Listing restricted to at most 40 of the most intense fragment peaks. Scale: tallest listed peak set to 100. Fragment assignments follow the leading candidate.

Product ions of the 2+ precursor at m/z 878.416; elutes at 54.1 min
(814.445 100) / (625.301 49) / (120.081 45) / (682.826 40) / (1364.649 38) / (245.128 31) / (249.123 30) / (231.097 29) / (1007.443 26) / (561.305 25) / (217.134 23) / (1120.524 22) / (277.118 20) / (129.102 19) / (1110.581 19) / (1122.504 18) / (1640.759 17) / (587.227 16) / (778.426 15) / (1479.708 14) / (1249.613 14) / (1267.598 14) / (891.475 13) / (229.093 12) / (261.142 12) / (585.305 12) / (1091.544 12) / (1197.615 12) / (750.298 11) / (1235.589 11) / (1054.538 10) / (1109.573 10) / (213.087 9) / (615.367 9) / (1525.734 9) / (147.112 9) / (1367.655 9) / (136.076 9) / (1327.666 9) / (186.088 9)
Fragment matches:
mz,ion
231.10,y2 +DP
1122.50,y10
1235.59,y11 +I
1479.71,y13 +PF
277.12,b2 +FE
891.48,b7
1054.54,b8 +Y
1367.66,b11 +PTD
1525.73,b13 +SA
1640.76,b14 +D
213.09,y2-18
587.23,y6-18
1364.65,y12-18
682.83,y12-18(2+)
249.12,a2
217.13,PF-28 internal
245.13,PF internal
778.43,PFITRY internal
120.08,imm. F
136.08,imm. Y
Candidate: FEPFITRYPTDSADP
Assignment confidence: 99%
Elemental formula: C81H114N18O26; Calculated monoisotopic mass: 1754.8152 Da; Observed mass: 1754.817 Da; Termini: one end was not made by the enzyme

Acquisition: The proteins had been digested by trypsin. Tandem mass spectra were obtained by HCD.